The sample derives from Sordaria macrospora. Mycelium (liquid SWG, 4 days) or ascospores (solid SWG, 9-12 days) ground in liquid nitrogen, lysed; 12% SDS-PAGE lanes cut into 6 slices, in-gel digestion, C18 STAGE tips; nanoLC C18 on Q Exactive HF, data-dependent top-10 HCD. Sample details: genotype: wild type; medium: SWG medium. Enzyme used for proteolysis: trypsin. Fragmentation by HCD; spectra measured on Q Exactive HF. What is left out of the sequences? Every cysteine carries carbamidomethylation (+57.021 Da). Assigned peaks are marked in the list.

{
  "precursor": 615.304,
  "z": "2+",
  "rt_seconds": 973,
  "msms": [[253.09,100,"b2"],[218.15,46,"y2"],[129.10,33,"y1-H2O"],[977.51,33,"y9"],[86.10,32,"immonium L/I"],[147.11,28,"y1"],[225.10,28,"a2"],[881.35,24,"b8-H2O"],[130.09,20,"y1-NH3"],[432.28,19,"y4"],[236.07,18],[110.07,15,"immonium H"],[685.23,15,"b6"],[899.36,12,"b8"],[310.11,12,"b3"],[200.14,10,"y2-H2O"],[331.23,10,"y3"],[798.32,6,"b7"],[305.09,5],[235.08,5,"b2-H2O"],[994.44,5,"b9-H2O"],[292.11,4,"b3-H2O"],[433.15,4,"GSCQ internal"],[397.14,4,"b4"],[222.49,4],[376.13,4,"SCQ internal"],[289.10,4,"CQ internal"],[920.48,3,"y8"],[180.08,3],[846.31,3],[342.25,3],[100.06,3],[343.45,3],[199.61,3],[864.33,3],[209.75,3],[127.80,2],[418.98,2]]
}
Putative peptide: DHGSCQITIAK, 0.99
PTMs: only the fixed ones; Elemental formula: C50H84N16O18S; Calculated monoisotopic mass: 1228.5870 Da; Intensity explained: 90%; Cleavages seen: 8 of 10; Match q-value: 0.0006; Species: Sordaria macrospora; Neutral mass: 1228.593 Da